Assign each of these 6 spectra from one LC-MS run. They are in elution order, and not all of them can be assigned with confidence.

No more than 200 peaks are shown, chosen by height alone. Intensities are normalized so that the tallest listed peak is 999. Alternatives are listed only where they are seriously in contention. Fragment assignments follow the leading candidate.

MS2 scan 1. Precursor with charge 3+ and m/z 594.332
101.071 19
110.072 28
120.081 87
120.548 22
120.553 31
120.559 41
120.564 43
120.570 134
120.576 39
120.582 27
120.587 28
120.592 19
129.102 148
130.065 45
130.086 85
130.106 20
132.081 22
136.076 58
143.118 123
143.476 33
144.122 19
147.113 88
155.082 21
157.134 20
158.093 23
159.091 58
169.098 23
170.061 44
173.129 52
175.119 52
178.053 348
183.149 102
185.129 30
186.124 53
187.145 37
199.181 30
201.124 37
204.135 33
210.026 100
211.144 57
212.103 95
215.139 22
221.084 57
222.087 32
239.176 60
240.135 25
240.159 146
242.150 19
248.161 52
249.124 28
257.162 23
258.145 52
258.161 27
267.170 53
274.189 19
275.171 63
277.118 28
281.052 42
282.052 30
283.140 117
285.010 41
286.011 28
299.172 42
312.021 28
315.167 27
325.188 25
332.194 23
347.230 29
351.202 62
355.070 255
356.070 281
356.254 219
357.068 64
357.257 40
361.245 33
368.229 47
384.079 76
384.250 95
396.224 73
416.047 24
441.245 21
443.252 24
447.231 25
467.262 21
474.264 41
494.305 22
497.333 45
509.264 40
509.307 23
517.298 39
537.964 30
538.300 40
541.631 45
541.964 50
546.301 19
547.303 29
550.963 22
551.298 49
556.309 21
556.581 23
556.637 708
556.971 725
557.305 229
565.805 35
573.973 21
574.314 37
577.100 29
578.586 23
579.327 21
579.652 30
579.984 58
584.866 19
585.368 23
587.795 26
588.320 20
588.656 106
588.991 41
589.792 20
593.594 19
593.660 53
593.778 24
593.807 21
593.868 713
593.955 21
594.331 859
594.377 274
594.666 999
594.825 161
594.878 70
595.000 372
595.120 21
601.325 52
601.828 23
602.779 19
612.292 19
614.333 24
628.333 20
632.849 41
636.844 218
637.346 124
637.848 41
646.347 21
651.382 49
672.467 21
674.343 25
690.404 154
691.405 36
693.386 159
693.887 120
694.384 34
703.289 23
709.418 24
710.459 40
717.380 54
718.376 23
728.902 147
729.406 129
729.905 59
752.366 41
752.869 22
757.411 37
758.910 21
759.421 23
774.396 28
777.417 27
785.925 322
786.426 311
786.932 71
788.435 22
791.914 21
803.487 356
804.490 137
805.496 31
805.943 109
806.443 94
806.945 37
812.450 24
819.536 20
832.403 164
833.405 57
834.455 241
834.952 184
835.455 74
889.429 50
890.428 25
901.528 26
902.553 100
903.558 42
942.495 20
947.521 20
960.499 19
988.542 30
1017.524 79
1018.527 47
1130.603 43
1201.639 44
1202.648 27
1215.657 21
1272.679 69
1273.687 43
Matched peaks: 101.071 is Imm-Q, 129.102 is y1-H2O, 130.086 is y1-NH3, 130.106 is y1-H2O isotope, 147.113 is y1, 183.149 is a2, 211.144 is b2, 257.162 is y2-H2O, 258.145 is y2-NH3, 275.171 is y2, 283.140 is int PNA, 299.172 is int NAI, 325.188 is b3, 368.229 is a4, 396.224 is b4, 467.262 is int PNAIA, 509.264 is y8++, 509.307 is b5, 517.298 is y4, 538.300 is int PNAIAA, 556.637 is y15+++, 556.971 is y15+++ isotope, 557.305 is y15+++ 2nd isotope, 565.805 is y9++, 588.656 is p-NH3+++, 588.991 is p-NH3+++ isotope, 594.331 is p+++, 594.666 is p+++ isotope, 595.000 is p+++ 2nd isotope, 601.325 is y10++, 601.828 is y10++ isotope, 628.333 is y5-H2O, 632.849 is b12++, 636.844 is y11++, 637.346 is y11++ isotope, 637.848 is y11++ 2nd isotope, 646.347 is y5, 651.382 is b7, 693.386 is y12++, 693.887 is y12++ isotope, 694.384 is y12++ 2nd isotope, 717.380 is y6, 728.902 is y13++, 729.406 is y13++ isotope, 729.905 is y13++ 2nd isotope, 777.417 is y14-NH3++, 785.925 is y14++, 786.426 is y14++ isotope, 786.932 is y14++ 2nd isotope, 832.403 is y7, 833.405 is y7 isotope, 834.455 is y15++, 834.952 is y15++ isotope, 835.455 is y15++ 2nd isotope, 1017.524 is y8, 1018.527 is y8 isotope, 1130.603 is y9, 1201.639 is y10, 1202.648 is y10 isotope, 1272.679 is y11, 1273.687 is y11 isotope
Proposed peptides:
  LPNAIAALK[+57.0215]DAELEQK | 65%
  LPNAIAALKD[+57.0215]AELEQK | 5%
These differ only in where the modification sits.

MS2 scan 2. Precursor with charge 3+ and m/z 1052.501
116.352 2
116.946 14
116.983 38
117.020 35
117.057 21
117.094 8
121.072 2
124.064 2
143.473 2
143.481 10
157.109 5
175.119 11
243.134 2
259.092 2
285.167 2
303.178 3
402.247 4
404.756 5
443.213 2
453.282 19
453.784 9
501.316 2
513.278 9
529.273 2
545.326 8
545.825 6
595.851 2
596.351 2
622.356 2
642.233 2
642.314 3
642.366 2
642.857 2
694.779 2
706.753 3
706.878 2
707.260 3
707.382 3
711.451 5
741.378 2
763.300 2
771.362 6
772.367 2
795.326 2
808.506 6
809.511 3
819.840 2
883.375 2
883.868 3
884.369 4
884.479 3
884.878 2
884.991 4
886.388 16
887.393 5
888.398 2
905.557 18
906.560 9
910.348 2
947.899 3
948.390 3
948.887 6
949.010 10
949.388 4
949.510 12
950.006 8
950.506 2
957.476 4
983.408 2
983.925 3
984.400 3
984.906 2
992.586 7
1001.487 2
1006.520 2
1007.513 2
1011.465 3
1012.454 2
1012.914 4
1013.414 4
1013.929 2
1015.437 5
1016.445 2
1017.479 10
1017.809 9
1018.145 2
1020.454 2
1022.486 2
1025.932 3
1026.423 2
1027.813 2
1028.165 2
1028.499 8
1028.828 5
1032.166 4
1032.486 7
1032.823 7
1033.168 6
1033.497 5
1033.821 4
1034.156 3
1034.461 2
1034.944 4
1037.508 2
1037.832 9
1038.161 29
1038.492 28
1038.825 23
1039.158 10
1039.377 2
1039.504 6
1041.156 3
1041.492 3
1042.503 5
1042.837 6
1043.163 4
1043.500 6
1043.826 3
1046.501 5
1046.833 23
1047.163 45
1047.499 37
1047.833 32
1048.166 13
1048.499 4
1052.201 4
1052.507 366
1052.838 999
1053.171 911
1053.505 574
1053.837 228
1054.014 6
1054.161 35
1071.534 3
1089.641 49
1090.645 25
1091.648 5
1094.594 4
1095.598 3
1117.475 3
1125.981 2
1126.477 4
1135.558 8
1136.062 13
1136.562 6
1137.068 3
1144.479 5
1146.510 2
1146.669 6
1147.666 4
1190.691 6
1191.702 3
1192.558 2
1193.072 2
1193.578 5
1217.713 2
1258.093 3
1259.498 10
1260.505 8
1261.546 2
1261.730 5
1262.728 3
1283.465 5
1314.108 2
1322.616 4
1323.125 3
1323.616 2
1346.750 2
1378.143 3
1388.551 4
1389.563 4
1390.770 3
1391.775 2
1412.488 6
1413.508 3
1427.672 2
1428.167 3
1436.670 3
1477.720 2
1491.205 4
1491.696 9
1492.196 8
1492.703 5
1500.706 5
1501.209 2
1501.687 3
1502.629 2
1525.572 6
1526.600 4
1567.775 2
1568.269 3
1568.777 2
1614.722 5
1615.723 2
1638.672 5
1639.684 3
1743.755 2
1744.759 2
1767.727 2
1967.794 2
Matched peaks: 157.109 is y1-H2O, 175.119 is y1, 243.134 is int EL, 259.092 is int EE, 285.167 is b2, 303.178 is y2, 402.247 is y3, 404.756 is y7++, 453.282 is y8++, 453.784 is y8++ isotope, 501.316 is y4, 513.278 is b4, 545.326 is y10++, 545.825 is y10++ isotope, 595.851 is y11++, 596.351 is y11++ isotope, 622.356 is y12-H2O++, 642.314 is b5, 694.779 is b11++, 711.451 is y6, 771.362 is b6, 772.367 is b6 isotope, 808.506 is y7, 809.511 is y7 isotope, 883.375 is b14++, 884.479 is y16++, 886.388 is b7, 887.393 is b7 isotope, 888.398 is b7 2nd isotope, 905.557 is y8, 906.560 is y8 isotope, 947.899 is b15++, 949.010 is y17++, 949.510 is y17++ isotope, 950.006 is y17++ 2nd isotope, 950.506 is y17++ 3rd isotope, 983.408 is b16++, 992.586 is y9, 1006.520 is y18++, 1015.437 is b8, 1016.445 is b8 isotope, 1046.501 is p-H2O+++, 1046.833 is p-NH3+++, 1047.163 is p-NH3+++ isotope, 1047.499 is p-NH3+++ 2nd isotope, 1047.833 is p-NH3+++ 3rd isotope, 1052.507 is p+++, 1052.838 is p+++ isotope, 1053.171 is p+++ 2nd isotope, 1053.505 is p+++ 3rd isotope, 1089.641 is y10, 1090.645 is y10 isotope, 1091.648 is y10 2nd isotope, 1117.475 is b19-NH3++, 1125.981 is b19++, 1126.477 is b9-H2O, 1135.558 is y20++, 1136.062 is y20++ isotope, 1136.562 is y20++ 2nd isotope, 1137.068 is y20++ 3rd isotope, 1144.479 is b9, 1190.691 is y11, 1191.702 is y11 isotope, 1259.498 is b10, 1260.505 is b10 isotope, 1261.730 is y12, 1262.728 is y12 isotope, 1378.143 is y24-NH3++, 1388.551 is b11, 1389.563 is b11 isotope, 1390.770 is y13, 1391.775 is y13 isotope, 1427.672 is y25-NH3++, 1428.167 is y25-NH3++ isotope, 1491.205 is b26++, 1491.696 is y26-NH3++, 1492.196 is y26-NH3++ isotope, 1492.703 is y26-NH3++ 2nd isotope, 1614.722 is b13, 1615.723 is b13 isotope
Proposed peptides:
  RQVEEEDEEDELIEEATPSPPPIVVQR with a sodium ion in place of a proton (+21.982 Da); the site is not settled | 90%

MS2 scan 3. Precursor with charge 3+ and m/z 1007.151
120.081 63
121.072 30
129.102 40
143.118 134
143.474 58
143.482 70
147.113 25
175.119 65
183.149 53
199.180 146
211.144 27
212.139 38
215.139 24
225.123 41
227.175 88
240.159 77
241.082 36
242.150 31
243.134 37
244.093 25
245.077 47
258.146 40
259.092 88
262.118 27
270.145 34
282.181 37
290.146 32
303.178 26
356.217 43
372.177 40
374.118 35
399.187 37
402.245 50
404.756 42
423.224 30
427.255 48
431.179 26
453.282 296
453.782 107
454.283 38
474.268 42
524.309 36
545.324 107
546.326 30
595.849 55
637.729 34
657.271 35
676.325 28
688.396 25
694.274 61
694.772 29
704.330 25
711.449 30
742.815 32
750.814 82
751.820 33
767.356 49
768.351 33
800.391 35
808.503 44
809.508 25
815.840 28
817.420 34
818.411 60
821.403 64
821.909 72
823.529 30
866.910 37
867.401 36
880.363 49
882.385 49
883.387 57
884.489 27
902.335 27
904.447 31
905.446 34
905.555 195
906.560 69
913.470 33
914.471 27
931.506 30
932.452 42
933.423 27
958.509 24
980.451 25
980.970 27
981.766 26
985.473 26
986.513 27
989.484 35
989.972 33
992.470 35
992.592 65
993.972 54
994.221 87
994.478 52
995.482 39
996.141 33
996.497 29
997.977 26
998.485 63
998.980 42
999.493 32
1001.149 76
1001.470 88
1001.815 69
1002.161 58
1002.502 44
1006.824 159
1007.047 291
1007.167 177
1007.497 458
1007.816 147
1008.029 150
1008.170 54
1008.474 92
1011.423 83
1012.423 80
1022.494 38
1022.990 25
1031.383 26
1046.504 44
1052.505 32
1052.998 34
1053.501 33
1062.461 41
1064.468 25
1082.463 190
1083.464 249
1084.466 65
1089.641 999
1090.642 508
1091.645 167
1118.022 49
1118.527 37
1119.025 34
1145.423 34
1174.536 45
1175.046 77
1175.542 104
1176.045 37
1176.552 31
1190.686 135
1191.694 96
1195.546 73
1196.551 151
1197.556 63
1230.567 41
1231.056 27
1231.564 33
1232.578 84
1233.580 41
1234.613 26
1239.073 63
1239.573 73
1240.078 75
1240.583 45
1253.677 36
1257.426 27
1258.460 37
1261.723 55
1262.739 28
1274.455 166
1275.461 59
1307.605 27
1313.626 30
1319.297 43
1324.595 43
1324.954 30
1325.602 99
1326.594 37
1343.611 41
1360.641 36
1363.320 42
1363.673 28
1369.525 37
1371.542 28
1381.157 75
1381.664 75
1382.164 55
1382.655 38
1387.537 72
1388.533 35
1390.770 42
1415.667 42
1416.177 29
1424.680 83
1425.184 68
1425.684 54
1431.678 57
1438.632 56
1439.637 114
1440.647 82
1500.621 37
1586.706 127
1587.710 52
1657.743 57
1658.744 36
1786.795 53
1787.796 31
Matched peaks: 175.119 is y1, 242.150 is a2, 270.145 is b2, 303.178 is y2, 356.217 is int ELI, 372.177 is int IEE, 374.118 is int EED, 399.187 is b3, 402.245 is y3, 404.756 is y7++, 431.179 is int EEAT, 453.282 is y8++, 453.782 is y8++ isotope, 454.283 is y8++ 2nd isotope, 545.324 is y10++, 595.849 is y11++, 657.271 is b5, 711.449 is y6, 808.503 is y7, 809.508 is y7 isotope, 905.555 is y8, 906.560 is y8 isotope, 992.592 is y9, 1001.149 is p-H2O+++, 1001.470 is p-NH3+++, 1089.641 is y10, 1090.642 is y10 isotope, 1091.645 is y10 2nd isotope, 1190.686 is y11, 1191.694 is y11 isotope, 1257.426 is b10-NH3, 1261.723 is y12, 1274.455 is b10, 1275.461 is b10 isotope, 1369.525 is b11-H2O, 1387.537 is b11, 1388.533 is b11 isotope, 1390.770 is y13, 1500.621 is b12
Proposed peptides:
  [+42.0106]-QVEEEDEEDELIEEATPSPPPIVVQR | 90%

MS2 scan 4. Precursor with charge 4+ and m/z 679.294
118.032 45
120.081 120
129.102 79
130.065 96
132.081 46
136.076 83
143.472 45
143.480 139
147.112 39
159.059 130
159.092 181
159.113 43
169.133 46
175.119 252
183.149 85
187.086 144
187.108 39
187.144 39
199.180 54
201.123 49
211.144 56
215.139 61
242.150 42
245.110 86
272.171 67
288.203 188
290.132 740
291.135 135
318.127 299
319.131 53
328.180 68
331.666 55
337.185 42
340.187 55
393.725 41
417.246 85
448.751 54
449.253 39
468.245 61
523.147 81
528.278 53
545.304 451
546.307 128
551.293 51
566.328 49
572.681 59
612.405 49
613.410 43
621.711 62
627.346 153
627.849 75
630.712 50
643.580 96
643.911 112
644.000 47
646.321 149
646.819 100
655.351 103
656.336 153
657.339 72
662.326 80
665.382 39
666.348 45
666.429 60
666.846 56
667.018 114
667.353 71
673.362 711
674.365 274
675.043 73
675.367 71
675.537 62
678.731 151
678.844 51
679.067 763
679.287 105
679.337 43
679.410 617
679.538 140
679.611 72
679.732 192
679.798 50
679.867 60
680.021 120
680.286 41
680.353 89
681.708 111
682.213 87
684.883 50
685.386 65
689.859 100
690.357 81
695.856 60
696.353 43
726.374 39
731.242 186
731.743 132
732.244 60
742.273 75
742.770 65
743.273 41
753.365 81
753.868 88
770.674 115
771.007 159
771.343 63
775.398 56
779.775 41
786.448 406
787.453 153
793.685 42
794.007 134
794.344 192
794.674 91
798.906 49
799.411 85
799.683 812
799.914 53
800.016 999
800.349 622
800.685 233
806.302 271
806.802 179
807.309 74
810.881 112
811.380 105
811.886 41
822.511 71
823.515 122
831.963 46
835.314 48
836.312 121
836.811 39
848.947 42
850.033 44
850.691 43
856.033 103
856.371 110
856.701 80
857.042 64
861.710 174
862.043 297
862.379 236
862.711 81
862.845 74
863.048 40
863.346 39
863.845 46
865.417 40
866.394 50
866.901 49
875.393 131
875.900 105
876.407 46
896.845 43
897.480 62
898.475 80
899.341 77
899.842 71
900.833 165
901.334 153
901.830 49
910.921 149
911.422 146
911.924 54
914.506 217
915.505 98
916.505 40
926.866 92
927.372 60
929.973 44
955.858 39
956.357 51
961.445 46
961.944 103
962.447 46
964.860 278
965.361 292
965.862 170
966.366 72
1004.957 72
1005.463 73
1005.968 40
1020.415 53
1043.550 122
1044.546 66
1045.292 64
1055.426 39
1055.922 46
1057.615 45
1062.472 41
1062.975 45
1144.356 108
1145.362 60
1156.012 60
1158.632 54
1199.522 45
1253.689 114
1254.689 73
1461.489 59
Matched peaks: 159.092 is Imm-W, 175.119 is y1, 183.149 is int PL-CO, 211.144 is int PL, 242.150 is int QI, 288.203 is y2, 290.132 is a2, 291.135 is a2 isotope, 318.127 is b2, 319.131 is b2 isotope, 328.180 is y5-H2O++, 337.185 is y5++, 340.187 is int PLE, 393.725 is y6++, 417.246 is y3, 448.751 is y7-H2O++, 449.253 is y7-H2O++ isotope, 468.245 is int PLEQ, 528.278 is y4-NH3, 545.304 is y4, 546.307 is y4 isotope, 627.346 is y10++, 627.849 is y10++ isotope, 655.351 is y5-H2O, 656.336 is y5-NH3, 657.339 is y5-NH3 isotope, 673.362 is y5, 674.365 is y5 isotope, 675.043 is p-NH3++++, 675.367 is y5 2nd isotope, 753.365 is y12++, 753.868 is y12++ isotope, 786.448 is y6, 787.453 is y6 isotope, 810.881 is y13++, 811.380 is y13++ isotope, 811.886 is y13++ 2nd isotope, 866.394 is y14-H2O++, 866.901 is y14-H2O++ isotope, 897.480 is y7-NH3, 910.921 is y15++, 911.422 is y15++ isotope, 911.924 is y15++ 2nd isotope, 914.506 is y7, 915.505 is y7 isotope, 916.505 is y7 2nd isotope, 961.445 is y16++, 961.944 is y16++ isotope, 962.447 is y16++ 2nd isotope, 1004.957 is y17++, 1005.463 is y17++ isotope, 1005.968 is y17++ 2nd isotope, 1043.550 is y8, 1044.546 is y8 isotope, 1062.472 is y18++, 1062.975 is y18++ isotope, 1253.689 is y10, 1254.689 is y10 isotope, 1461.489 is b13
Proposed peptides:
  MWSGEDSTAEDDVPLEQIQQEIR with a calcium ion in place of two protons (+37.947 Da) (unlocalised) | 90%

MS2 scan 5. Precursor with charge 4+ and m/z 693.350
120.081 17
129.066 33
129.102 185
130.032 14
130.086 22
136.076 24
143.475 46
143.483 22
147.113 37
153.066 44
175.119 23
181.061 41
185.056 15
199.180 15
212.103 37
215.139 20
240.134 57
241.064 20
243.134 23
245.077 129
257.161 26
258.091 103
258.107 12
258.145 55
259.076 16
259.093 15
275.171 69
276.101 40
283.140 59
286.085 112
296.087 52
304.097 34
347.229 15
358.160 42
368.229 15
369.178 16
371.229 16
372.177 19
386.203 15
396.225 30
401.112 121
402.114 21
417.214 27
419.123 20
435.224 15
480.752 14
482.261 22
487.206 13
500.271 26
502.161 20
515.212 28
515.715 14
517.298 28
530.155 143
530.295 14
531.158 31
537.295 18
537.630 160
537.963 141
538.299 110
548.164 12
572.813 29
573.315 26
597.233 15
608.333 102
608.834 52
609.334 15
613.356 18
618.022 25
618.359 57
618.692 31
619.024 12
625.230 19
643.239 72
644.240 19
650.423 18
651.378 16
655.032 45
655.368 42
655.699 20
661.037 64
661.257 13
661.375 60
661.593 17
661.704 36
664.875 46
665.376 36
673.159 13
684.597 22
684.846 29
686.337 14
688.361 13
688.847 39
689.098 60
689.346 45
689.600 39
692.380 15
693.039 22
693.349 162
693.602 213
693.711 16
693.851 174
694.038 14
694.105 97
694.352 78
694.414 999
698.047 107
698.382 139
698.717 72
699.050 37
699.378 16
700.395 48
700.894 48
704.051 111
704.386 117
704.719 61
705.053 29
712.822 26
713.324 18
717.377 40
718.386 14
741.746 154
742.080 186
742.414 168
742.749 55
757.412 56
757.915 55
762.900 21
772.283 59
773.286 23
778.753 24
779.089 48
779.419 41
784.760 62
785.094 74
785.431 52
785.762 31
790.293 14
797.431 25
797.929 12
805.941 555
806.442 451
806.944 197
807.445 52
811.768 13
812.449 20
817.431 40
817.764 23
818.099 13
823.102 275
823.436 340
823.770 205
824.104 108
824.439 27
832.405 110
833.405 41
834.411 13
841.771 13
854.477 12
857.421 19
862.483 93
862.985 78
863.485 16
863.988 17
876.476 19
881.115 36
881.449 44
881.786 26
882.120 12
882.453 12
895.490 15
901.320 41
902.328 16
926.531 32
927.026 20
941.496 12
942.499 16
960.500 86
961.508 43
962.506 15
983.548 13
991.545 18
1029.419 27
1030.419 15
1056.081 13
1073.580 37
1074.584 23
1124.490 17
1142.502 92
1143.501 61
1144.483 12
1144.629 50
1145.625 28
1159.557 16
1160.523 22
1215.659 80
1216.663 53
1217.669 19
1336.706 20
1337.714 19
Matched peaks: 129.102 is y1-H2O, 130.086 is y1-NH3, 147.113 is y1, 212.103 is int PN, 215.139 is int EL-CO, 243.134 is int EL, 245.077 is int DE, 257.161 is y2-H2O, 258.107 is int EQ, 258.145 is y2-NH3, 259.093 is int EE, 275.171 is y2, 276.101 is a2, 283.140 is int PNA, 286.085 is b2-H2O, 304.097 is b2, 358.160 is int DEL, 371.229 is int EKL, 372.177 is int ELE, 386.203 is y3-H2O, 396.225 is int LPNA, 401.112 is b3-H2O, 402.114 is b3-H2O isotope, 419.123 is b3, 480.752 is y8++, 487.206 is int DELE, 500.271 is y4-NH3, 515.212 is b8-H2O++, 515.715 is b8-H2O++ isotope, 517.298 is y4, 530.155 is b4-H2O, 531.158 is b4-H2O isotope, 537.295 is y9++, 537.630 is y15+++, 537.963 is y15+++ isotope, 538.299 is int PNAIAA, 548.164 is b4, 572.813 is y10++, 573.315 is y10++ isotope, 608.333 is y11++, 608.834 is y11++ isotope, 609.334 is y11++ 2nd isotope, 618.022 is y17+++, 643.239 is b5-H2O, 644.240 is b5-H2O isotope, 661.037 is y18+++, 661.375 is y18+++ isotope, 661.704 is y18+++ 2nd isotope, 664.875 is y12++, 665.376 is y12++ isotope, 688.847 is p-H2O++++, 689.098 is p-NH3++++, 689.346 is p-NH3++++ isotope, 689.600 is p-NH3++++ 2nd isotope, 693.349 is p++++, 693.602 is p++++ isotope, 693.851 is p++++ 2nd isotope, 694.105 is p++++ 3rd isotope, 700.395 is y13++, 700.894 is y13++ isotope, 704.051 is y19+++, 704.386 is y19+++ isotope, 704.719 is y19+++ 2nd isotope, 705.053 is y19+++ 3rd isotope, 712.822 is b12-H2O++, 713.324 is b12-H2O++ isotope, 717.377 is y6, 718.386 is y6 isotope, 741.746 is y20+++, 742.080 is y20+++ isotope, 742.414 is y20+++ 2nd isotope, 742.749 is y20+++ 3rd isotope, 757.412 is y14++, 757.915 is y14++ isotope, 772.283 is b6-H2O, 773.286 is b6-H2O isotope, 784.760 is y21+++, 785.094 is y21+++ isotope, 785.431 is y21+++ 2nd isotope, 785.762 is y21+++ 3rd isotope, 790.293 is b6, 797.431 is y15-NH3++, 797.929 is y15-NH3++ isotope, 805.941 is y15++, 806.442 is y15++ isotope, 806.944 is y15++ 2nd isotope, 807.445 is y15++ 3rd isotope, 823.102 is y22+++, 823.436 is y22+++ isotope, 823.770 is y22+++ 2nd isotope, 824.104 is y22+++ 3rd isotope, 832.405 is y7, 833.405 is y7 isotope, 834.411 is y7 2nd isotope, 862.483 is y16++, 862.985 is y16++ isotope, 863.485 is y16++ 2nd isotope, 863.988 is y16++ 3rd isotope, 901.320 is b7-H2O, 902.328 is b7-H2O isotope, 926.531 is y17++, 927.026 is y17++ isotope, 960.500 is y8, 961.508 is y8 isotope, 962.506 is y8 2nd isotope, 1029.419 is b8-H2O, 1030.419 is b8-H2O isotope, 1073.580 is y9, 1074.584 is y9 isotope, 1142.502 is b9-H2O, 1143.501 is b9-H2O isotope, 1144.629 is y10, 1145.625 is y10 isotope, 1160.523 is b9, 1215.659 is y11, 1216.663 is y11 isotope, 1217.669 is y11 2nd isotope
Proposed peptides:
  E[+14.0157]C[+57.0215]DELEEKLPNAIAALKDAELEQK | 90%

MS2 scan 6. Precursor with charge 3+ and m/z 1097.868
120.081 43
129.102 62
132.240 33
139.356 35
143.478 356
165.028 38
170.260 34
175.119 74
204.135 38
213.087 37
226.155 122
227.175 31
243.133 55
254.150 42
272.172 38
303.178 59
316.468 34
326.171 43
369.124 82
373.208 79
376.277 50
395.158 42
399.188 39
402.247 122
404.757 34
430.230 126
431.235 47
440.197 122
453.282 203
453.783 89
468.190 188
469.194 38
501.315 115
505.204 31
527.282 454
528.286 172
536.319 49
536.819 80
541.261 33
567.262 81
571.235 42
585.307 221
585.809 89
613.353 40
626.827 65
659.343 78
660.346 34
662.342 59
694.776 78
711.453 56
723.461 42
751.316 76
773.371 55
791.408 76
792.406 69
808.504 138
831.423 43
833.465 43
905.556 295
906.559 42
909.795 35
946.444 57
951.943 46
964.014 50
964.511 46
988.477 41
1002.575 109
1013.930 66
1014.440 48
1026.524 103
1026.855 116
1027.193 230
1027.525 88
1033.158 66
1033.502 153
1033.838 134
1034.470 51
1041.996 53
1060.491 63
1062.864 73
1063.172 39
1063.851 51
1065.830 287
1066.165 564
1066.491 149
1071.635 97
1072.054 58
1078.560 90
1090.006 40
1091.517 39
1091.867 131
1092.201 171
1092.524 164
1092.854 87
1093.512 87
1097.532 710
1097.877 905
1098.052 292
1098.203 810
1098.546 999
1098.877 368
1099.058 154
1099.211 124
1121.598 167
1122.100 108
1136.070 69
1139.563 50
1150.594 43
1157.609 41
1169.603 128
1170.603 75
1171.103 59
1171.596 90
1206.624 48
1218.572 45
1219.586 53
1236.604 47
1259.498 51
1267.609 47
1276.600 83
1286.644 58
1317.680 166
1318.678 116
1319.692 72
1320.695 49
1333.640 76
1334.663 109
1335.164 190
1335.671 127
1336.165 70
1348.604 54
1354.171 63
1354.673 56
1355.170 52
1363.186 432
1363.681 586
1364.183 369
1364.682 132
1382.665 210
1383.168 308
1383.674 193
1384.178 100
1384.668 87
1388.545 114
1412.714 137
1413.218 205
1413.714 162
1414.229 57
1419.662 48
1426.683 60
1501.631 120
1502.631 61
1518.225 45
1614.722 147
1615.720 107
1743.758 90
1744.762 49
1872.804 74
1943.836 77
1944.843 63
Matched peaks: 175.119 is y1, 694.776 is b11++, 751.316 is b12++, 1091.867 is p-NH3+++, 1092.201 is p-NH3+++ isotope, 1259.498 is b10, 1388.545 is b11, 1501.631 is b12, 1502.631 is b12 isotope, 1614.722 is b13, 1615.720 is b13 isotope, 1743.758 is b14, 1744.762 is b14 isotope, 1872.804 is b15, 1943.836 is b16, 1944.843 is b16 isotope
Proposed peptides:
  RQVEEEDEEDELIEEATPSPPPIVVQ[+0.9840]RR with an M+1 precursor | 45%
  RQVEEEDEEDELIEEATPSPPPIVVQRR with an M+2 precursor | 20%
A deamidated peptide is hard to tell from a heavier isotope of the unmodified one.

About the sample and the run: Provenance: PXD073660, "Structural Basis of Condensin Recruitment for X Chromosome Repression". Species: Caenorhabditis elegans. Recombinant proteins cross-linked with 0.5 mM BS3, cross-linked bands excised from SDS-PAGE, in-gel trypsin digest; Vanquish Neo with 50 cm µPAC Neo column, 60 min gradient; Orbitrap Ascend DDA, stepped HCD. Cleaved with trypsin. MS instrument: Orbitrap Ascend.